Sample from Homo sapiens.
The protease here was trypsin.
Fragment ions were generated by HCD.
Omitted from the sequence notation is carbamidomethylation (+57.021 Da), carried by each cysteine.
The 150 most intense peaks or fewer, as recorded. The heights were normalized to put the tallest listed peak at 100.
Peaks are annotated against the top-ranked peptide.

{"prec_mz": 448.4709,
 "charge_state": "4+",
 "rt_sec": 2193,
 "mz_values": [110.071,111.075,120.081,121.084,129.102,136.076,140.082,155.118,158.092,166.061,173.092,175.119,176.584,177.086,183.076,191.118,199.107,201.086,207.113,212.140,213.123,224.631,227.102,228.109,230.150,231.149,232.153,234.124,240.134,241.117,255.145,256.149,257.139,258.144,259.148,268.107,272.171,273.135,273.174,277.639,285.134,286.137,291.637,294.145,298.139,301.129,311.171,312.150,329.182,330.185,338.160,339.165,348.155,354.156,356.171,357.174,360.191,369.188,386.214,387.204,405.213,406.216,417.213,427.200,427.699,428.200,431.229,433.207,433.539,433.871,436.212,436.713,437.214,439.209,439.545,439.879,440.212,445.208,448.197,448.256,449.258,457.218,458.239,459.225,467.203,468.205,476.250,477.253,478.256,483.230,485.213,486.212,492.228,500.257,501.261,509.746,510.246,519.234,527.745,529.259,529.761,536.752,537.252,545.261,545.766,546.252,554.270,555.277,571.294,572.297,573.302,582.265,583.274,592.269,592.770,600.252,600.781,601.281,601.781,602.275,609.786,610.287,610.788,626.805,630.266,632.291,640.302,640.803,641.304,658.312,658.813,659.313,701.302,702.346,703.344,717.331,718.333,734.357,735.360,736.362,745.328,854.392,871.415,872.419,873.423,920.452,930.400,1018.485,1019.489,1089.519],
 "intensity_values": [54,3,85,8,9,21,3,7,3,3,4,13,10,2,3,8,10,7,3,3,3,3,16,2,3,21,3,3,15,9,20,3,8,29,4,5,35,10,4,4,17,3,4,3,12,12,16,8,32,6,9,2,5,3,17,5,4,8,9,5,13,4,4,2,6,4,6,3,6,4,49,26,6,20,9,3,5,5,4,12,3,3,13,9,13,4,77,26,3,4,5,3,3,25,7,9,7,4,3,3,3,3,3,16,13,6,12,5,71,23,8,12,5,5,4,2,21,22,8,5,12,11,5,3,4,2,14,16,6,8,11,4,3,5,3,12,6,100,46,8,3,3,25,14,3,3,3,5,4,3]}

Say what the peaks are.
110.07 -> H immonium, 111.08 -> H immonium isotope, 120.08 -> F immonium, 121.08 -> F immonium isotope, 136.08 -> Y immonium, 158.09 -> y1-NH3, 173.09 -> EA-CO internal, 175.12 -> y1, 183.08 -> EA-H2O internal, 199.11 -> PE-CO internal, 201.09 -> EA internal, 227.10 -> PE internal, 230.15 -> a2, 240.13 -> b2-H2O, 241.12 -> b2-NH3, 255.15 -> y2-NH3, 256.15 -> y2-NH3 isotope, 257.14 -> FH-CO internal, 258.14 -> b2, 259.15 -> b2 isotope, 272.17 -> y2, 273.14 -> HY-CO internal, 273.17 -> y2 isotope, 277.64 -> y5-NH3 2+, 285.13 -> FH internal, 286.14 -> FH internal isotope, 298.14 -> PEA internal, 301.13 -> HY internal, 311.17 -> b3-H2O, 329.18 -> b3, 330.19 -> b3 isotope, 348.16 -> EAF internal, 356.17 -> AFH internal, 357.17 -> AFH internal isotope, 369.19 -> y3-NH3, 386.21 -> y3, 427.70 -> y7-NH3 2+, 428.20 -> y7-NH3 2+ isotope, 436.21 -> y7 2+, 436.71 -> y7 2+ isotope, 437.21 -> y7 2+ 2nd isotope, 439.21 -> y11 3+, 439.55 -> y11 3+ isotope, 439.88 -> y11 3+ 2nd isotope, 440.21 -> y11 3+ 3rd isotope, 445.21 -> EAFP internal, 448.20 -> FHY internal, 448.26 -> a4, 449.26 -> a4 isotope, 458.24 -> b4-H2O, 459.23 -> b4-NH3, 476.25 -> b4, 477.25 -> b4 isotope, 478.26 -> b4 2nd isotope, 483.23 -> y4-NH3, 485.21 -> EAFH internal, 486.21 -> HYAN internal, 500.26 -> y4, 501.26 -> y4 isotope, 509.75 -> y8 2+, 510.25 -> y8 2+ isotope, 519.23 -> AFHY internal, 529.26 -> b9 2+, 529.76 -> b9 2+ isotope, 536.75 -> y9-NH3 2+, 537.25 -> y9-NH3 2+ isotope, 545.26 -> y9 2+, 545.77 -> y9 2+ isotope, 554.27 -> y5-NH3, 555.28 -> y5-NH3 isotope, 571.29 -> y5, 572.30 -> y5 isotope, 573.30 -> y5 2nd isotope, 582.27 -> PEAFH internal, 583.27 -> PEAFH internal isotope, 600.78 -> y10-H2O 2+, 601.28 -> y10-H2O 2+ isotope, 601.78 -> y10-H2O 2+ 2nd isotope, 602.28 -> b10-NH3 2+, 609.79 -> y10 2+, 610.29 -> y10 2+ isotope, 610.79 -> y10 2+ 2nd isotope, 658.31 -> y11 2+, 658.81 -> y11 2+ isotope, 659.31 -> y11 2+ 2nd isotope, 702.35 -> b6, 703.34 -> b6 isotope, 717.33 -> y6-NH3, 718.33 -> y6-NH3 isotope, 734.36 -> y6, 735.36 -> y6 isotope, 736.36 -> y6 2nd isotope, 745.33 -> PEAFHY internal, 854.39 -> y7-NH3, 871.42 -> y7, 872.42 -> y7 isotope, 873.42 -> y7 2nd isotope, 920.45 -> b8, 1018.49 -> y8, 1019.49 -> y8 isotope, 1089.52 -> y9

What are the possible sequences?
KEAFPEAFHYANNPR (99%)

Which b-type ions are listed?
b2, b3, b4, b6, b8 and b9.

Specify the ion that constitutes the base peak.
m/z 734.357 corresponds to y6, i.e. the last 6 residues (YANNPR), charge 1+.

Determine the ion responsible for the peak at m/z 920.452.
What appears at m/z 920.452 is b8, namely the first 8 residues (KEAFPEAF), charge 1+.